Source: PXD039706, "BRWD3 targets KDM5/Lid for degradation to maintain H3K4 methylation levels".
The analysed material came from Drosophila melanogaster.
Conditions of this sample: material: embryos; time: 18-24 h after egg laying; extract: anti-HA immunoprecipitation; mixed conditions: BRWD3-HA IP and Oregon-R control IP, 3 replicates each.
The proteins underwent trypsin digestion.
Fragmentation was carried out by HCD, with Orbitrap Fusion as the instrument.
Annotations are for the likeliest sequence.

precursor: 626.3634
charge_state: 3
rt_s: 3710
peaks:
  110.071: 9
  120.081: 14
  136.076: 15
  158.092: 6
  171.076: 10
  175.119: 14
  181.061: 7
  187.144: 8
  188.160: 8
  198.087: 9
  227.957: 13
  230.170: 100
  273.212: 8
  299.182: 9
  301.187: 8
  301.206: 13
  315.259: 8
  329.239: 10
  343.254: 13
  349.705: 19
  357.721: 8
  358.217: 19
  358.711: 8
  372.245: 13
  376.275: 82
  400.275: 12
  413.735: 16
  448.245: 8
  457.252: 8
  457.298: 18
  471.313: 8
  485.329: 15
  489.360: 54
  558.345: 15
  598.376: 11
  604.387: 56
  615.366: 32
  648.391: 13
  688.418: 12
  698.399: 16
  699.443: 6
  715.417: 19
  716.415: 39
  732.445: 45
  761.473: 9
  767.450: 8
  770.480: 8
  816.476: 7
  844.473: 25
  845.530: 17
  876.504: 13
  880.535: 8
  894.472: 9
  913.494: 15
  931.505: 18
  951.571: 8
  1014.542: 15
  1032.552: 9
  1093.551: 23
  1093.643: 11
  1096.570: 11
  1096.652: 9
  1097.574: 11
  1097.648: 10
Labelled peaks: 376.28 -> y1 +K[+229.1629] | 489.36 -> y2 +L | 604.39 -> y3 +D | 732.45 -> y4 +Q | 845.53 -> y5 +L | 343.25 -> b1 +[+229.1629]-I | 457.30 -> b2 +N | 558.35 -> b3 +T | 615.37 -> b4 +G | 716.42 -> b5 +T | 844.47 -> b6 +Q | 931.51 -> b7 +S | 1032.55 -> b8 +T | 715.42 -> y4-NH3 | 357.72 -> y4-H2O++ | 358.22 -> y4-NH3++ | 698.40 -> b5-H2O | 913.49 -> b7-H2O | 1014.54 -> b8-H2O | 315.26 -> a1 | 688.42 -> a5 | 816.48 -> a6 | 230.17 -> cleaved tag
Proposed peptide: [+229.1629]-INTGTQSTLQDLK[+229.1629] (0.99)
Theoretical neutral mass: 1876.0671 Da
Intensity explained: 60%
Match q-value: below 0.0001
Protein match: Nuclear pore complex protein Nup160 homolog (Nup160, Q9VKJ3)
Position in protein: 30-42
Organism: Drosophila melanogaster
Residues whose order the peaks leave open: none